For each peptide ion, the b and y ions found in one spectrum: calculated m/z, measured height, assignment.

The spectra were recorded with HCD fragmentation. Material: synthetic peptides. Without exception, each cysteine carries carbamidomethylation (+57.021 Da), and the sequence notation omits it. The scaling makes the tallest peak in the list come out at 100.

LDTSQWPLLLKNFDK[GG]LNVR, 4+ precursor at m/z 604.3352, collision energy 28
175.119|3 [y1]  229.118|20 [b2]  330.166|3 [b3]  372.230|2 [y5++]
388.230|7 [y3]  417.198|2 [b4]  501.314|6 [y4]  545.257|10 [b5]
560.299|3 [y8++]  562.002|27 [y13+++]  624.028|9 [y14+++]  624.346|18 [y9++]
680.888|19 [y10++]  695.725|4 [y16+++]  729.408|8 [y17+++]  731.336|6 [b6]
737.430|28 [y11++]  743.452|8 [y5]  767.750|5 [y18+++]  793.972|17 [y12++]
842.499|100 [y13++]  858.479|4 [y6]  935.539|25 [y14++]  999.568|6 [y15++]
1005.548|4 [y7]  1119.591|4 [y8]  1120.607|4 [b18++]

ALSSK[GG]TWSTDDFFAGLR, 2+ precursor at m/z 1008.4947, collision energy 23
175.119|16 [y1]  185.128|3 [b2]  272.160|3 [b3]  288.203|4 [y2]
345.224|23 [y3]  416.262|22 [y4]  563.330|18 [y5]  601.330|41 [b5]
702.378|47 [b6]  710.398|21 [y6]  825.425|19 [y7]  829.402|24 [y13++]
872.918|41 [y14++]  888.457|47 [b7]  916.434|100 [y15++]  940.452|22 [y8]
972.976|5 [y16++]  975.489|21 [b8]  1041.500|37 [y9]  1076.537|13 [b9]
1128.532|86 [y10]  1191.564|10 [b10]  1306.591|12 [b11]  1314.611|65 [y11]
1415.659|61 [y12]  1453.659|7 [b12]  1600.728|7 [b13]  1671.765|7 [b14]
1841.870|5 [b16]

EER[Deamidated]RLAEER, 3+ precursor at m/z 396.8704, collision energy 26
175.119|27 [y1]  252.624|6 [y4++]  304.162|47 [y2]  309.166|4 [y5++]
416.178|4 [b3]  433.204|91 [y3]  465.759|7 [y7++]  504.241|100 [y4]
530.281|6 [y8++]  572.279|6 [b4]  617.325|13 [y5]  685.363|1 [b5]

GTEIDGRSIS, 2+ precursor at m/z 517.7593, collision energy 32
106.050|8 [y1]  159.076|19 [b2]  219.134|1 [y2]  288.119|18 [b3]
374.203|1 [y7++]  401.203|2 [b4]  462.267|2 [y4]  519.289|48 [y5]
634.315|100 [y6]  747.400|51 [y7]  816.385|9 [b8]  876.442|25 [y8]
929.469|2 [b9]

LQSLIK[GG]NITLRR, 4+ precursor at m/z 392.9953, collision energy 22
175.119|2 [y1]  242.150|35 [b2]  273.180|8 [y4++]  329.182|12 [b3]
329.722|10 [y5++]  338.877|15 [y7+++]  376.572|30 [y8+++]  386.743|74 [y6++]
399.248|2 [b6++]  414.266|20 [y9+++]  442.266|32 [b4]  443.277|91 [y10+++]
507.812|100 [y7++]  545.352|1 [y4]  555.350|5 [b5]  564.354|84 [y8++]
620.896|8 [y9++]  664.412|4 [y10++]

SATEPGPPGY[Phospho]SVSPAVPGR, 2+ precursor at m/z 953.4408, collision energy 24
329.193|27 [y3]  389.167|2 [b4]  428.262|1 [y4]  543.241|1 [b6]
596.352|7 [y6]  682.324|9 [y13++]  683.383|3 [y7]  759.361|100 [y15++]
823.882|4 [y16++]  869.484|1 [y9]  874.406|1 [y17++]  1037.398|1 [b10]
1223.498|1 [b12]  1266.588|1 [y12]  1310.530|2 [b13]  1363.641|2 [y13]
1420.662|1 [y14]  1517.715|4 [y15]  1577.688|9 [b16]

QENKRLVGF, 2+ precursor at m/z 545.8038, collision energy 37
166.086|80 [y1]  223.108|60 [y2]  258.108|10 [b2]  328.677|3 [b5++]
360.232|5 [y6++]  385.219|5 [b6++]  417.253|18 [y7++]  435.260|5 [y4]
463.264|50 [b8++]  591.361|40 [y5]  656.347|7 [b5]  719.456|32 [y6]
769.432|5 [b6]  833.499|100 [y7]  925.521|7 [b8]  962.542|35 [y8]

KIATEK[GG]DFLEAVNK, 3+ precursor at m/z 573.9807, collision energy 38
147.113|19 [y1]  242.186|8 [b2]  261.156|100 [y2]  313.223|11 [b3]
360.224|27 [y3]  414.271|3 [b4]  431.261|44 [y4]  450.743|1 [b7++]
524.277|3 [b8++]  543.314|15 [b5]  560.304|56 [y5]  589.314|1 [y9++]
673.388|33 [y6]  704.359|3 [y11++]  785.452|4 [b6]  787.415|1 [b13++]
820.456|15 [y7]  900.479|8 [b7]  935.483|15 [y8]  1047.547|4 [b8]

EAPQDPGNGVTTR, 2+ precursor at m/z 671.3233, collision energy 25
201.087|2 [b2]  276.167|1 [y2]  377.214|4 [y3]  426.198|2 [b4]
533.304|4 [y5]  541.225|5 [b5]  571.283|100 [y11++]  606.802|2 [y12++]
801.421|28 [y8]  916.448|8 [y9]  1044.507|1 [y10]  1141.560|2 [y11]

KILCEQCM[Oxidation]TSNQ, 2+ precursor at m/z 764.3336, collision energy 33
147.076|100 [y1]  242.186|13 [b2]  261.119|72 [y2]  348.151|13 [y3]
355.270|42 [b3]  386.705|4 [b6++]  449.199|8 [y4]  466.720|10 [b7++]
515.301|24 [b4]  540.238|9 [b8++]  590.762|9 [b9++]  596.234|4 [y5]
644.344|22 [b5]  772.402|31 [b6]  932.433|27 [b7]  1079.468|18 [b8]
1180.516|13 [b9]  1267.548|9 [b10]  1381.591|6 [b11]

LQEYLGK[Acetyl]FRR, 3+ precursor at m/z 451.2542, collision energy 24
242.150|11 [b2]  353.211|4 [y5++]  371.193|1 [b3]  409.753|4 [y6++]
491.285|15 [y7++]  555.806|100 [y8++]  619.836|36 [y9++]

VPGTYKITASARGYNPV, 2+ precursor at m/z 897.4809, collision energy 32
197.128|8 [b2]  215.139|39 [y2]  254.150|3 [b3]  329.182|7 [y3]
355.198|18 [b4]  518.261|11 [b5]  638.854|5 [y12++]  646.356|17 [b6]
705.368|3 [y6]  720.386|3 [y13++]  733.394|3 [b14++]  759.440|11 [b7]
770.910|4 [y14++]  776.405|9 [y7]  790.415|20 [b15++]  799.420|6 [y15++]
838.941|16 [b16++]  847.947|100 [y16++]  860.488|4 [b8]  863.437|19 [y8]
931.525|5 [b9]  934.474|33 [y9]  1035.522|96 [y10]  1148.606|85 [y11]
1276.701|50 [y12]  1439.764|17 [y13]  1579.823|4 [b15]  1597.833|13 [y15]

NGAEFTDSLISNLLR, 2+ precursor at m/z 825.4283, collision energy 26
172.072|29 [b2]  175.119|13 [y1]  243.109|61 [b3]  288.203|13 [y2]
372.151|53 [b4]  401.287|8 [y3]  515.330|16 [y4]  519.220|15 [b5]
602.362|78 [y5]  620.267|7 [b6]  639.856|3 [y11++]  704.378|2 [y12++]
715.446|56 [y6]  735.294|7 [b7]  768.407|2 [y14++]  822.326|5 [b8]
828.530|25 [y7]  915.562|40 [y8]  935.411|7 [b9]  1030.589|63 [y9]
1048.495|7 [b10]  1131.637|100 [y10]  1135.527|2 [b11]  1278.705|87 [y11]
1362.654|3 [b13]  1407.748|50 [y12]  1478.785|3 [y13]